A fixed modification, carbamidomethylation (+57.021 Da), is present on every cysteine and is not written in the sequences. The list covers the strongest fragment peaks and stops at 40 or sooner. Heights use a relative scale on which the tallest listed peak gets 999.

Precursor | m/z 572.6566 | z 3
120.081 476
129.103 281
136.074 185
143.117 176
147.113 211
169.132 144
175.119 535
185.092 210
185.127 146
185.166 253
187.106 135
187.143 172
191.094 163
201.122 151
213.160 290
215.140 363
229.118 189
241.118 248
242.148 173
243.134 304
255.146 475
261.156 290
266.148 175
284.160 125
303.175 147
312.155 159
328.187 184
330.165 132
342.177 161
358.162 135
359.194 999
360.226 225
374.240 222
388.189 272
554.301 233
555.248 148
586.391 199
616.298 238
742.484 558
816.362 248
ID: (+26.02)-VDFLDSTGLGVLVGGLK
Confidence: 40%
Could also be: something else [60%]
Observed mass: 1714.948 Da
Identified fragments:
147.113,y1 +K
374.240,y4 +GGL
586.391,y6 +LV
742.484,y8 +GV
241.118,b2 +(+26.02)-VD
388.189,b3 +F
616.298,b5 +LD
129.103,y1-H2O
359.194,STGL internal
120.081,immonium F

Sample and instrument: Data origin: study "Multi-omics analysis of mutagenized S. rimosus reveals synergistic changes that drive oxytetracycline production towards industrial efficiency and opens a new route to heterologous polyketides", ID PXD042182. Sample source (organism): Streptomyces rimosus subsp. rimosus. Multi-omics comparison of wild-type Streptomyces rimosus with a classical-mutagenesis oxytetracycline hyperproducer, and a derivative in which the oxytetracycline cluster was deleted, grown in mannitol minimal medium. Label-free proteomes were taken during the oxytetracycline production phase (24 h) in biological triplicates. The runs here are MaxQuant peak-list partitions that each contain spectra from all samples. Experimental condition: material: cells. Cleaved with trypsin. The data come from Q Exactive HF. Fragments with a clear isotope pattern were recalculated as singly charged ions.